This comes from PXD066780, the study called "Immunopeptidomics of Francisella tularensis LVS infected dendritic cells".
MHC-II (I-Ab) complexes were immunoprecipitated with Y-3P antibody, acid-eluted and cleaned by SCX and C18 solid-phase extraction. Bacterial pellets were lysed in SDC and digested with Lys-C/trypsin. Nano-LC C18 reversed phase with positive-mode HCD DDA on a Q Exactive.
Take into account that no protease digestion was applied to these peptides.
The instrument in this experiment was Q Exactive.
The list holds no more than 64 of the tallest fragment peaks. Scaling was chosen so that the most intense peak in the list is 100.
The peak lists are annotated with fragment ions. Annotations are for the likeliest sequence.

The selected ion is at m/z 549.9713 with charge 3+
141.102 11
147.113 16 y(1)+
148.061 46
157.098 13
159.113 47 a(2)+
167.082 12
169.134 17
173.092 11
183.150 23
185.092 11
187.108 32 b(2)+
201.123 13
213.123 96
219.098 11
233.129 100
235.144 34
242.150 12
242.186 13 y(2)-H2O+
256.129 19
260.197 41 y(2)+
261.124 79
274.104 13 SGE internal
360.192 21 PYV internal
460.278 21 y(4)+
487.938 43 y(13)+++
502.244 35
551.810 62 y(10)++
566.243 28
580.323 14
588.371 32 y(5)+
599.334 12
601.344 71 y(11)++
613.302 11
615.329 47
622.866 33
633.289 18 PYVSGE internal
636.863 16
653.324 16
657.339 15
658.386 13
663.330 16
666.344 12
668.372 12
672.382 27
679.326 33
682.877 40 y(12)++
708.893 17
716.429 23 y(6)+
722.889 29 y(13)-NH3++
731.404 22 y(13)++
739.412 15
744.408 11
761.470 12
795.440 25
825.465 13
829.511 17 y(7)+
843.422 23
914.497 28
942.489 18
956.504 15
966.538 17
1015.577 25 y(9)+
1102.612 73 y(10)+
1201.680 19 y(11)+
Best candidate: VSPYVSGEIQKAEIK
Estimated confidence: 0.99
Taxon: Mus musculus
Observed mass: 1646.892 Da